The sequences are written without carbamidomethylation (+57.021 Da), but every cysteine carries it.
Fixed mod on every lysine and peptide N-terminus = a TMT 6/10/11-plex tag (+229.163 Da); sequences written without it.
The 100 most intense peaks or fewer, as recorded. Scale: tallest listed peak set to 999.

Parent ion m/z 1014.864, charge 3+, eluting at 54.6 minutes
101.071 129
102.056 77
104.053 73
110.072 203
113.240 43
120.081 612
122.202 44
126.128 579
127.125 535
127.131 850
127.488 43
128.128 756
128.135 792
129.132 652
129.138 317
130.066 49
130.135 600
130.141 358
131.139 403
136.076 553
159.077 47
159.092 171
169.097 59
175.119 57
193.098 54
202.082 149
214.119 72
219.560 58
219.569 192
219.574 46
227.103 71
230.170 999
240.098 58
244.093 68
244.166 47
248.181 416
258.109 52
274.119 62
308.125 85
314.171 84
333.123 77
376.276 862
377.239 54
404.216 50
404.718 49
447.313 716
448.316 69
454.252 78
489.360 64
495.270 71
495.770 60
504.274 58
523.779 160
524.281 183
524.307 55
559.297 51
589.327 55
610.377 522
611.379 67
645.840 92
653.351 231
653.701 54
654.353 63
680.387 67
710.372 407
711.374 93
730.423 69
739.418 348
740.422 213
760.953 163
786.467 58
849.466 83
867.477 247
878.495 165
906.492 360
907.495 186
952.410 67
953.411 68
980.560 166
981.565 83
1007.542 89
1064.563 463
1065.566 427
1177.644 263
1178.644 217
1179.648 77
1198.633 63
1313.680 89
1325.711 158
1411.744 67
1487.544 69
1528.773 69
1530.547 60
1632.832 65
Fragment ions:
y1+ +K: 376.276
y2+ +A: 447.313
y3+ +Y: 610.377
y4+ +E: 739.418
y5+ +Q: 867.477
y6+ +L: 980.560
y8+ +SM: 1198.633
b1+ +F: 377.239
b2+ +F: 524.307
b3+ +E: 653.351
b4+ +G: 710.372
b6+ +PV: 906.492
b7+ +T: 1007.542
b8+ +G: 1064.563
b9+ +I: 1177.644
b11+ +FS: 1411.744
y5-H2O+: 849.466
a6+: 878.495
TG internal: 159.077
NS internal: 202.082
VN internal: 214.119
QE-H2O internal: 240.098
QE internal: 258.109
SGY internal: 308.125
NSM internal: 333.123
immonium Q: 101.071
immonium E: 102.056
immonium M: 104.053
immonium F: 120.081
immonium Y: 136.076
whole tag: 230.170
reporter: 126.128
reporter: 127.125
reporter: 127.131
reporter: 128.128
reporter: 128.135
reporter: 129.132
reporter: 129.138
reporter: 130.135
reporter: 130.141
reporter: 131.139
y2+ M+1: 448.316
y3+ M+1: 611.379
b3+ M+1: 654.353
b4+ M+1: 711.374
y4+ M+1: 740.422
b6+ M+1: 907.495
y6+ M+1: 981.565
b8+ M+1: 1065.566
b9+ M+1: 1178.644
b9+ M+2: 1179.648
Peptide candidates:
  FFEGPVTGIFSGYVNSMLQEYAK 0.99
Chemical formula: C137[13C]8H214N28[15N]2O39S
Monoisotopic mass: 3041.5614 Da
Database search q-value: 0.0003
Observed mass: 3041.570 Da
Order not shown by the fragments: P5-V6, F10-S11, G12-N15, S16-M17

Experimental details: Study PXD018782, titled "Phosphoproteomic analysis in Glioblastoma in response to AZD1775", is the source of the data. The sample under study is from Homo sapiens. The proteins underwent trypsin digestion. How were the ions fragmented? By HCD.